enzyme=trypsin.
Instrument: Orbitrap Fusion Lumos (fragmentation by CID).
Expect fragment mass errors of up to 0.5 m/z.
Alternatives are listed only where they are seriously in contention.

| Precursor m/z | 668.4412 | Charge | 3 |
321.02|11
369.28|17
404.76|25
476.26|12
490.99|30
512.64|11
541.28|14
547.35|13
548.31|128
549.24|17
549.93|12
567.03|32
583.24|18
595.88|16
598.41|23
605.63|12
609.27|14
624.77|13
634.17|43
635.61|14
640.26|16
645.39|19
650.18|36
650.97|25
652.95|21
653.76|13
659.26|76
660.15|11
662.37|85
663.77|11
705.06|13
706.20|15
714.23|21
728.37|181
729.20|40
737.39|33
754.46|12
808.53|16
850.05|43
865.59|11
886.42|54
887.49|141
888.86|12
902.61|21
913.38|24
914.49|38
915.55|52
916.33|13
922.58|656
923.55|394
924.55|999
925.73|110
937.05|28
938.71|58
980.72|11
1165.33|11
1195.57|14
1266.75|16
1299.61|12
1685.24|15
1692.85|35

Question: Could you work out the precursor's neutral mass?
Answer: Computed: 2002.302 Da. Method: (m/z − 1.00728) × 3.

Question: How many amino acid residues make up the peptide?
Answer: Residues: 8.

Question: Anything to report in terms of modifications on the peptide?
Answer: Yes, namely a TMTpro tag on the N-terminus, a TMTpro tag on K1, a TMTpro tag on K6 and a TMTpro tag on K8.

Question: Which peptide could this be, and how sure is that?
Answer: [TMTpro]-K[TMTpro]AGGTK[TMTpro]PK[TMTpro], secure, 99%

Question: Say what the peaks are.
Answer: 404.76: b2++; 490.99: y3++; 548.31: y2+; 549.24: y2+ iso1; 598.41: y6++; 634.17: y7++; 662.37: prec-H2O+++; 728.37: b6++; 737.39: b1+; 922.58: b4+; 923.55: b4+ iso1

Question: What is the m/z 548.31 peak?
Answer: m/z 548.31 represents y2+, namely the last 2 residues (PK), charge 1+.

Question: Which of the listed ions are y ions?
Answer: y2, y3, y6 and y7.